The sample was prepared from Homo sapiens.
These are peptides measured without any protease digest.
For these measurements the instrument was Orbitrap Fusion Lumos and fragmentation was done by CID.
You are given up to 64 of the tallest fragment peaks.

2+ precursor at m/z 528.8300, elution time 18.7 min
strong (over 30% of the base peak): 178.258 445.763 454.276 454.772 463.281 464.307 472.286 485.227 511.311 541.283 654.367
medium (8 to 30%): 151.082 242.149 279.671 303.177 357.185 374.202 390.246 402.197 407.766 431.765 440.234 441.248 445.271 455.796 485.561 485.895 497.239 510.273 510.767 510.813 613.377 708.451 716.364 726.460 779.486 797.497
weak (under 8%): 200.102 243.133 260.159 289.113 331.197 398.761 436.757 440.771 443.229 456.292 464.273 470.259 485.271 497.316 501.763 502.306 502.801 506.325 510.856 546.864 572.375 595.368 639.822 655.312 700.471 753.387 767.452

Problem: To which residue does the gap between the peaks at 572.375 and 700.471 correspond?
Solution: gap=128.096; residue=lysine (K); residue mass=128.095

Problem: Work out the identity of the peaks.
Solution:
ion	m/z
y2-H2O	242.149
y2-NH3	243.133
y2	260.159
y3	331.197
b3	357.185
b7-H2O^2+	390.246
b8-H2O^2+	454.276
b8-NH3^2+	454.772
y8-NH3^2+	455.796
b8^2+	463.281
y8^2+	464.307
y5	572.375
b5-H2O	595.368
b5	613.377
y6	700.471
b6-H2O	708.451
b6	726.460
b7-H2O	779.486
b7	797.497

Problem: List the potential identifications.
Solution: EARKKLAQI
Reliability: 0.99
Further peaks fit a co-eluting peptide: SSNLITHQR, charge 2, m/z 528.28; its peaks: b3 289.113, y2 303.177, b4 402.197, y3 440.234, y4 541.283, y5 654.367, b7 753.387, y6 767.452